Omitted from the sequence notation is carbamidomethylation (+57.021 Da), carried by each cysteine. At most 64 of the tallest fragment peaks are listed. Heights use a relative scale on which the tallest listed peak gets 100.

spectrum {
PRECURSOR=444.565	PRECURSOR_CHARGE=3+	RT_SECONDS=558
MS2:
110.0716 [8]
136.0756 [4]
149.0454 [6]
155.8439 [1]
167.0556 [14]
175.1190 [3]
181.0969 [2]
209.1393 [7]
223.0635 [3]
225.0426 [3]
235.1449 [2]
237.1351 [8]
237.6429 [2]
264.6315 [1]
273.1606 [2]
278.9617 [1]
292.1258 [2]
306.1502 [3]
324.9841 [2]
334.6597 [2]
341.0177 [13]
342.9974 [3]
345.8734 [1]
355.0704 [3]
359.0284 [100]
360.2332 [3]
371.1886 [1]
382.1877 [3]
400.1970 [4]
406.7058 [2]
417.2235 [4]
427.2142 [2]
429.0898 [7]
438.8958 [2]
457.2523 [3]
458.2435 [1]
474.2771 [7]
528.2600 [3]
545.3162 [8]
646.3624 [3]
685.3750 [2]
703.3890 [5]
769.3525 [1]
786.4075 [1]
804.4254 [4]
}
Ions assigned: 175.1190 = y1+; 360.2332 = y3+; 474.2771 = y4+; 237.6429 = y4++; 545.3162 = y5+; 273.1606 = y5++; 646.3624 = y6+; 703.3890 = y7+; 804.4254 = y8+; 237.1351 = b2+; 400.1970 = b3+; 528.2600 = b4+; 264.6315 = b4++; 457.2523 = y4-NH3+; 685.3750 = y7-H2O+; 382.1877 = b3-H2O+; 306.1502 = b5-H2O++; 334.6597 = b6-H2O++; 209.1393 = a2+; 110.0716 = imm. H; 136.0756 = imm. Y
Interpretation: HVYQTGTANGKR
Confidence: 99%
Formula: C56H90N20O18; Calculated mass: 1330.6742 Da; Species: Bacillus atrophaeus; Order not shown by the fragments: H1-V2, G10-K11

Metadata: Sampled organism(s): Bacillus atrophaeus ATCC 9372. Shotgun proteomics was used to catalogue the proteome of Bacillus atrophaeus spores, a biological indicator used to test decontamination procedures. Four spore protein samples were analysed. Sample conditions: strain: ATCC 9372; material: spores; extract: SDS-PAGE single band, trypsin digest. The peptides result from digestion with trypsin. Run on Q Exactive HF.